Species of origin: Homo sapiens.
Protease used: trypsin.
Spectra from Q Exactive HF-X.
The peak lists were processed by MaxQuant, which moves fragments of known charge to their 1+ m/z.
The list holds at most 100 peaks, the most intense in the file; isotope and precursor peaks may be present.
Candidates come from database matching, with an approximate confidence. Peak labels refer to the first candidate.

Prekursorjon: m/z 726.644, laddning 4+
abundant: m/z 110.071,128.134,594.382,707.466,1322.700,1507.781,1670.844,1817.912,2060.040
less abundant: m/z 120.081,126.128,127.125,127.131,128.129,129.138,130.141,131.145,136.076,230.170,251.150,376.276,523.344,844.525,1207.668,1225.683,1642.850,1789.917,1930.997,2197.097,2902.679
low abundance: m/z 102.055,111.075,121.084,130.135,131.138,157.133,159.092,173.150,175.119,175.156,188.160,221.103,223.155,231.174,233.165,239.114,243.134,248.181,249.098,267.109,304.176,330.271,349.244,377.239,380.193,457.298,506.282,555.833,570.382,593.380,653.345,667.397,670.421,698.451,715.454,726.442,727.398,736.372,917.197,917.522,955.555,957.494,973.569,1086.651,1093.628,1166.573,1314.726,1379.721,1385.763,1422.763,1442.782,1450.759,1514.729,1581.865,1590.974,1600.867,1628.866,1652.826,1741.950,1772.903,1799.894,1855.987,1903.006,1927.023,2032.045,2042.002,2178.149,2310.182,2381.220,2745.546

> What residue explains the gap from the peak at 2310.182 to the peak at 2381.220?
The distance between the peaks is 71.038, which fits the residue mass of alanine (A), 71.037.

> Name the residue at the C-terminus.
Lysine, symbol K.

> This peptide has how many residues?
A total of 19 residues.

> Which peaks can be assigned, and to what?
  102.055 imm(E)
  110.071 imm(H)
  111.075 imm(H) isotope
  120.081 imm(F)
  121.084 imm(F) isotope
  126.128 tag reporter
  127.125 tag reporter
  127.131 tag reporter
  128.129 tag reporter
  128.134 tag reporter
  129.138 tag reporter
  130.135 tag reporter
  130.141 tag reporter
  131.138 tag reporter
  131.145 tag reporter
  136.076 imm(Y)
  223.155 internal HL-CO
  230.170 intact tag
  231.174 intact tag isotope
  239.114 internal EH-CO
  243.134 internal LE
  249.098 internal EH-H2O
  251.150 internal HL
  267.109 internal EH
  349.244 a1
  376.276 y1
  377.239 b1
  380.193 internal LEH
  506.282 b2
  523.344 y2
  594.382 y3
  653.345 b7-NH3++
  707.466 y4
  736.372 b4
  844.525 y5
  955.555 y6-H2O
  957.494 b13-NH3++
  973.569 y6
  1086.651 y7
  1093.628 b5
  1207.668 b6
  1322.700 b7
  1379.721 b8
  1422.763 a9
  1450.759 b9
  1507.781 b10
  1581.865 y12
  1642.850 a11
  1652.826 b11-H2O
  1670.844 b11
  1789.917 a12
  1799.894 b12-H2O
  1817.912 b12
  1903.006 a13
  1930.997 b13
  2032.045 a14
  2060.040 b14
  2197.097 b15
  2310.182 b16
  2381.220 b17

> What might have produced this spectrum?
(tmt)-FETEK(tmt)NN(deam)GAGYFLEHLAFK(tmt) - high

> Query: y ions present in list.
y1, y2, y3, y4, y5, y6, y7 and y12.

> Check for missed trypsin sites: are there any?
The enzyme failed to cut after K5, giving a count of 1.